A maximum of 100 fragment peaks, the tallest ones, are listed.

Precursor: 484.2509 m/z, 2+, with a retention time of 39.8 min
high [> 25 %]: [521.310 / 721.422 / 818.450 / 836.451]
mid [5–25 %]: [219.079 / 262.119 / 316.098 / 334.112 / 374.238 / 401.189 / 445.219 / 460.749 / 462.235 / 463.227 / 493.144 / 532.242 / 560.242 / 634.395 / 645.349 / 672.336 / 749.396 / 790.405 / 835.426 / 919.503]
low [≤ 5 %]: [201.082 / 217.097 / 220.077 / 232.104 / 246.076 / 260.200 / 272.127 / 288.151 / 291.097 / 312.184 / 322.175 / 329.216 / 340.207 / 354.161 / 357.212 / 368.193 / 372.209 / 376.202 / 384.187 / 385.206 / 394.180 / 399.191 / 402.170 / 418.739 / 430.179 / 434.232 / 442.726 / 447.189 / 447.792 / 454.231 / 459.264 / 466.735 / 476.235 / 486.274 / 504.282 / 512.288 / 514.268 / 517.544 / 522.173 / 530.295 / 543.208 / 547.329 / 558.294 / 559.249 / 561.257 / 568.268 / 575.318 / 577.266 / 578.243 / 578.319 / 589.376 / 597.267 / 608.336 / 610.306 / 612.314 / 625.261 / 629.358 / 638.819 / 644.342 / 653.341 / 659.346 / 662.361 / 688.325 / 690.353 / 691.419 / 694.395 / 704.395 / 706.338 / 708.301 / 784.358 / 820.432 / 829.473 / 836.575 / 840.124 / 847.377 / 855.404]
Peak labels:
- y2, 260.200
- y3, 374.238
- y4, 521.310
- y5, 634.395
- y6, 721.422
- y7, 836.451
- b3, 334.112
- b4, 447.189
- b6, 708.301
- y3-NH3, 357.212
- y4-NH3, 504.282
- y6-NH3, 704.395
- y7-H2O, 818.450
- b3-H2O, 316.098
- a2, 219.079
- internal FN, 262.119
- internal SIFN, 462.235
Rank 1: MDSIFNLK - 99%
Calculated mass: 966.4845 Da | Share of listed intensity explained: 58% | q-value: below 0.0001 | Observed mass: 966.487 Da | Residues whose order the peaks leave open: L7-K8

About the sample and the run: Organism(s): Flavobacterium johnsoniae. Proteins were proteolysed with trypsin. Recorded on timsTOF Pro.